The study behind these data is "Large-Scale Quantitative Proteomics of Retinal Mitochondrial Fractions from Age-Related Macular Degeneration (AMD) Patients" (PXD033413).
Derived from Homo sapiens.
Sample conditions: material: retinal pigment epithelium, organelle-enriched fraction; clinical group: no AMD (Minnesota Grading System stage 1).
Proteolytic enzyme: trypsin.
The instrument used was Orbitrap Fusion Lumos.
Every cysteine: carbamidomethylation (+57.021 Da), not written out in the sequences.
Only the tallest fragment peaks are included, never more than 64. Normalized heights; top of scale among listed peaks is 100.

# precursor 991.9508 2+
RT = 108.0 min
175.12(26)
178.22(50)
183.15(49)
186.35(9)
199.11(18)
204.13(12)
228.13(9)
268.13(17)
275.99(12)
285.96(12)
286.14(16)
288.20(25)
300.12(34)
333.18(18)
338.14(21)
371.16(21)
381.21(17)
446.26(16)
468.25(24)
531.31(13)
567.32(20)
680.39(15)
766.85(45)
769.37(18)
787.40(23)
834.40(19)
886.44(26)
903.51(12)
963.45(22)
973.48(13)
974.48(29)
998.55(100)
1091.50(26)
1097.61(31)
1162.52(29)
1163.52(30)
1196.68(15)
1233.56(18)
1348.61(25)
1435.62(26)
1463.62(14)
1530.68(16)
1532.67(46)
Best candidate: [-17.0265]-QEPIPSDAAQEMQELGEK
Confidence in the match: 0.99
Modifications: cyclisation to pyroglutamate on the N-terminus
Molecular formula: C83H131N21O33S
Mass error: -3.4 ppm
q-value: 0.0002
Protein's organism: Homo sapiens
Peak labels:
175.12(26) ?
178.22(50) ?
183.15(49) ?
186.35(9) ?
199.11(18) ?
204.13(12) ?
228.13(9) ?
268.13(17) ?
275.99(12) ?
285.96(12) ?
286.14(16) ?
288.20(25) ?
300.12(34) int. PSD
333.18(18) y3+
338.14(21) b3+
371.16(21) int. PSDA
381.21(17) ?
446.26(16) y4+
468.25(24) ?
531.31(13) ?
567.32(20) ?
680.39(15) ?
766.85(45) y14++
769.37(18) ?
787.40(23) ?
834.40(19) y7+
886.44(26) ?
903.51(12) ?
963.45(22) y8+
973.48(13) ?
974.48(29) ?
998.55(100) ?
1091.50(26) y9+
1097.61(31) ?
1162.52(29) y10+
1163.52(30) y10+ isotope
1196.68(15) ?
1233.56(18) y11+
1348.61(25) y12+
1435.62(26) y13+
1463.62(14) ?
1530.68(16) ?
1532.67(46) y14+